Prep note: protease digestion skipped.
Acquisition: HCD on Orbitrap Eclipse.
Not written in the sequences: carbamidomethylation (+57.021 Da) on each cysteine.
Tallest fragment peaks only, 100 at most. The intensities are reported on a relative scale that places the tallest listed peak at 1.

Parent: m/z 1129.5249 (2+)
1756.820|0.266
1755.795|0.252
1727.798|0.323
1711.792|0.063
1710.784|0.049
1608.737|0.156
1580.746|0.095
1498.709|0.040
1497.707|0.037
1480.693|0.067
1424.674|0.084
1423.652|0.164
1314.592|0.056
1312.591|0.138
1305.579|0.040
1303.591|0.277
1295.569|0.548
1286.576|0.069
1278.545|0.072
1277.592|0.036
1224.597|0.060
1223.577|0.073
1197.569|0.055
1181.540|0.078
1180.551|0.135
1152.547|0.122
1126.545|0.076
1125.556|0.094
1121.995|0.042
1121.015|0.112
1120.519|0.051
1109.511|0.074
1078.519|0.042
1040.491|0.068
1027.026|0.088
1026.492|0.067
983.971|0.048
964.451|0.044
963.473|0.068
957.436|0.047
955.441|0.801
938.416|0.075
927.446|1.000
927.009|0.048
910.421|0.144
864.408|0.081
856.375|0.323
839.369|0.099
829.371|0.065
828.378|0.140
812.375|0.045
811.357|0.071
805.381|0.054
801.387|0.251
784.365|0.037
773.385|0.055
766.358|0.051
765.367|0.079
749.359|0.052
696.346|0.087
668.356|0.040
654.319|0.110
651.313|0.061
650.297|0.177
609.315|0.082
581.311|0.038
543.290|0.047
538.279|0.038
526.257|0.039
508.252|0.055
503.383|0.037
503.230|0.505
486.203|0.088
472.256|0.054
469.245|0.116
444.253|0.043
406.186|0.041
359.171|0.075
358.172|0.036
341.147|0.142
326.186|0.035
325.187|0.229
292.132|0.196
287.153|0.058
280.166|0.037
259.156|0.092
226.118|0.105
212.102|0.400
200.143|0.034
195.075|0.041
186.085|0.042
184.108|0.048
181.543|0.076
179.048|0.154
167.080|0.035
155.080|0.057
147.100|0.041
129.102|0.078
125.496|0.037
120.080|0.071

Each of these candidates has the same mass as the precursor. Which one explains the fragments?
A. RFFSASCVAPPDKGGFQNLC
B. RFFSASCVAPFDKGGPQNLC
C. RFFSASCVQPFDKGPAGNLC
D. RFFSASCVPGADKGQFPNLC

D
Matched ions (b and y): 11 for A, 11 for B, 12 for C and 21 for D.

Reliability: secure, 99%
Fragment assignments:
- 179.048: y1
- 292.132: y2
- 503.230: y4
- 650.297: y5
- 963.473: y8
- 1078.519: y9
- 1303.591: y12
- 538.279: b4
- 609.315: b5
- 696.346: b6
- 856.375: b7
- 955.441: b8
- 1109.511: b10
- 1180.551: b11
- 1295.569: b12
- 1423.652: b13
- 1480.693: b14
- 1608.737: b15
- 1755.795: b16
- 983.971: b18(2+)
- 1040.491: b19(2+)
- 486.203: y4-NH3
- 1286.576: y12-NH3
- 287.153: b2-NH3
- 938.416: b8-NH3
- 1277.592: b12-H2O
- 1278.545: b12-NH3
- 828.378: a7
- 927.446: a8
- 1120.519: parent-H2O(2+)
- 1121.015: parent-NH3(2+)
- 155.080: internal-PG
- 184.108: internal-PN-CO
- 186.085: internal-GQ
- 212.102: internal-PN
- 226.118: internal-PGA
- 325.187: internal-PNL
- 341.147: internal-PGAD
- 359.171: internal-FPN
- 472.256: internal-FPNL
- 526.257: internal-PGADKG
- 120.080: F immonium